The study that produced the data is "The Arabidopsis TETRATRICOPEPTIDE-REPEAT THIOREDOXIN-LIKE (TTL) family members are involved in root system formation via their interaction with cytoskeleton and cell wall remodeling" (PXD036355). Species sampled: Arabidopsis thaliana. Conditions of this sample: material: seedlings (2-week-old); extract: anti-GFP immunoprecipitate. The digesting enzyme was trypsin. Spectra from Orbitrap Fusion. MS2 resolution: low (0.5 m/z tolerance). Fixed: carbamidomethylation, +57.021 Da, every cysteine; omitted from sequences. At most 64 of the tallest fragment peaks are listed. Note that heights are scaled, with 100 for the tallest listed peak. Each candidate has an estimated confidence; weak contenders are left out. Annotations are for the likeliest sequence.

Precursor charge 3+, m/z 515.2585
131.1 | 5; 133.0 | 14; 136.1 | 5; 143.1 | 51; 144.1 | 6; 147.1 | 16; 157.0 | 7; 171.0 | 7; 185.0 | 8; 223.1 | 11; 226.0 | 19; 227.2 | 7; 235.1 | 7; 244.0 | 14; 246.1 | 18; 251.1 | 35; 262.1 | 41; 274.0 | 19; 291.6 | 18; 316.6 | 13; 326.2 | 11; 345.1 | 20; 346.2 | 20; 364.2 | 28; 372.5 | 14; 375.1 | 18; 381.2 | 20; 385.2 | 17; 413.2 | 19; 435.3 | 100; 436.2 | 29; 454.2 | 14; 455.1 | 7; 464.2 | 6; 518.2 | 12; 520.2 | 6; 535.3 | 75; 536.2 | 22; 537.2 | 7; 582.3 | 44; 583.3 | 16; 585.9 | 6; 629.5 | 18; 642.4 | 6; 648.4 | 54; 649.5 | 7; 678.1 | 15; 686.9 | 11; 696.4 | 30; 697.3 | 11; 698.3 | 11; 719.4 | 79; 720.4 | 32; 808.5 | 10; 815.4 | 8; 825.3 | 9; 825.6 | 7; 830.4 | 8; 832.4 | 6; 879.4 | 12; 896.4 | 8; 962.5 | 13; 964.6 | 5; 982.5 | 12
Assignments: 147.1 [y_1]; 223.1 [a_2]; 251.1 [b_2]; 262.1 [y_2]; 291.6 [b_5++]; 364.2 [b_3]; 375.1 [y_3]; 413.2 [b_7++]; 435.3 [b_4]; 436.2 [b_4 iso1]; 518.2 [y_4-NH3]; 535.3 [y_4]; 536.2 [y_4 iso1]; 582.3 [b_5]; 583.3 [b_5 iso1]; 648.4 [y_5]; 649.5 [y_5 iso1]; 696.4 [b_6]; 697.3 [b_6 iso1]; 719.4 [y_6]; 720.4 [y_6 iso1]; 825.3 [b_7]; 830.4 [y_7-H2O]; 879.4 [b_8-NH3]; 896.4 [b_8]; 962.5 [y_8]
Peptide: HLLAM[Oxidation]NEAICIDK
Reliability: confident
Modifications: oxidation on M5; Error: +0.2 ppm; Share of listed intensity explained: 62%; Measured neutral mass: 1542.754 Da; Order not shown by the fragments: H1-L2